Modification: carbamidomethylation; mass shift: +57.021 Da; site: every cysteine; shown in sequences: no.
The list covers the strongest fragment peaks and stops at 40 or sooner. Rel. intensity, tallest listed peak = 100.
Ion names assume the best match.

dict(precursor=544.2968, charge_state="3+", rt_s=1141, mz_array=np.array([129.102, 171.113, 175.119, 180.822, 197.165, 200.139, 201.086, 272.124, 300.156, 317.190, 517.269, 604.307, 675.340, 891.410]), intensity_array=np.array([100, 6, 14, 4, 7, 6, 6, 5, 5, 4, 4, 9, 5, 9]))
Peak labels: y1 at 175.119, y3 at 317.190, y5 at 517.269, y6 at 604.307, y7 at 675.340, y9 at 891.410, int AEA at 272.124, int VAE at 300.156
Putative peptide: KIVAEAKDTASAEAAR
Reliability: 90%
Alternative assignments: none found
Modified residues: none
Chemical formula: C68H119N21O25
Calculated mass: 1629.8686 Da
Explained intensity: 30%
Backbone bonds with an ion: 6 of 15
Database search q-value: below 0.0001
Observed mass: 1629.869 Da

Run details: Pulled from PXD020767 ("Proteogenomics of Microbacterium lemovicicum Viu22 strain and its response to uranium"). Sample origin: Microbacterium sp. LEw-1055. The enzyme used for digestion was trypsin. Run on Q Exactive HF.